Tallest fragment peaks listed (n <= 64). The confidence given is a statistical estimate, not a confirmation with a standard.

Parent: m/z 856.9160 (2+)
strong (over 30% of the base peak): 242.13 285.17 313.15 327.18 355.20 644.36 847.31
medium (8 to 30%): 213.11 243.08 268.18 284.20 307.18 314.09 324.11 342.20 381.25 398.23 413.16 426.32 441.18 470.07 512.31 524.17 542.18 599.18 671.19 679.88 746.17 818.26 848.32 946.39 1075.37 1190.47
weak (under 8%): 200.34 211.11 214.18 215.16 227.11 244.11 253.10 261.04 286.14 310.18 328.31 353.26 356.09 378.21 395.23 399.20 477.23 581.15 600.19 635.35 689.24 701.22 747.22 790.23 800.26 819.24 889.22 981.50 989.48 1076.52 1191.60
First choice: AGLIAPDEVTFEYC(cam)K (99%)
Calculated mass: 1711.8127 Da | Precursor error: +2.8 ppm | Cleavages seen: 11 of 14 | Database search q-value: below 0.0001 | Species: Bacillus subtilis | Residues the ladder does not order: A1-L3, C14-K15
Peaks accounted for: 242.13 (b3) | 847.31 (y6) | 355.20 (b4) | 327.18 (a4) | 644.36 (y10++) | 398.23 (a5) | 599.18 (y4) | 746.17 (y5) | 470.07 (y3) | 307.18 (y2) | 1075.37 (y8) | 426.32 (b5) | 946.39 (y7) | 1190.47 (y9) | 679.88 (y11++) | 848.32 (y6 isotope) | 1191.60 (y9 isotope) | 747.22 (y5 isotope) | 1076.52 (y8 isotope) | 356.09 (b4 isotope) | 581.15 (y4-H2O) | 600.19 (y4 isotope)

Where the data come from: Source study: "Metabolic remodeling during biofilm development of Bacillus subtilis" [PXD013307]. Taxon: Bacillus subtilis subsp. subtilis NCIB 3610 = ATCC 6051 = DSM 10. Time-resolved study of metabolic remodeling during pellicle biofilm development in Bacillus subtilis, combining metabolomics, transcriptomics and proteomics. Biofilm cells were sampled at time points from 8 to 32 hours of growth; these runs are proteomic analyses of late biofilm time points. Conditions of this sample: strain: NCIB 3610; material: pellicle biofilm cells; time: 32 h. Protein cleavage by trypsin. Fragmentation technique: HCD. The fragment scans are low resolution (about ±0.5 m/z).